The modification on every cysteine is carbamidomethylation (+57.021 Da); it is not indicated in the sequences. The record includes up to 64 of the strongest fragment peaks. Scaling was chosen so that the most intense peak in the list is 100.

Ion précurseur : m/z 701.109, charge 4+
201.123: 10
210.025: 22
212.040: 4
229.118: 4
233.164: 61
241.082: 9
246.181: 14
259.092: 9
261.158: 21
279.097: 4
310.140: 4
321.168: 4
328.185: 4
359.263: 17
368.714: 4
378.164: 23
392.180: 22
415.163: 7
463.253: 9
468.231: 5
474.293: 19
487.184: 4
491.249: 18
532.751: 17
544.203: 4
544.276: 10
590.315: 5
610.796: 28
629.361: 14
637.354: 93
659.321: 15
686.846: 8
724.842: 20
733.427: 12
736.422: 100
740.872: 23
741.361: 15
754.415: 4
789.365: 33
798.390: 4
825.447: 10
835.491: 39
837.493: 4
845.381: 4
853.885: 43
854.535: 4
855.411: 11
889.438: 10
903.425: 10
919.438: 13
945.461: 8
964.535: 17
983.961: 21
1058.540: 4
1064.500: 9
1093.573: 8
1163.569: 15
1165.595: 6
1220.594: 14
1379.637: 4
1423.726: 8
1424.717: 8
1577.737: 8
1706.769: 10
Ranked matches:
1. FIPTEKNDIHEVGPMEEVVYDLVK - 99%
PTMs: none; Theoretical neutral mass: 2800.3993 Da; Cleavages seen: 13 of 23; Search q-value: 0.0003; Measured neutral mass: 2800.407 Da
Marked peaks:
  201.123 int. DI-CO
  229.118 int. DI
  233.164 a2+
  241.082 int. EE-H2O
  246.181 y2+
  259.092 int. EE
  261.158 b2+
  279.097 int. YD
  328.185 int. EVV
  359.263 y3+
  368.714 y6++
  378.164 int. VYD
  392.180 int. YDL
  415.163 int. GPME
  474.293 y4+
  487.184 int. PMEE
  491.249 int. EVVY
  637.354 y5+
  736.422 y6+
  740.872 b13++
  835.491 y7+
  919.438 b16++
  945.461 b8+
  964.535 y8+
  983.961 b17++
  1058.540 b9+
  1093.573 y9+
  1163.569 y20-NH3++
  1423.726 b12+
  1424.717 b12+ isotope

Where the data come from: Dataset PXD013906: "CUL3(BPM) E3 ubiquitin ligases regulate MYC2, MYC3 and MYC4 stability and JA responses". Sampled organism(s): Arabidopsis thaliana. The protease here was trypsin. Acquisition instrument: Q Exactive.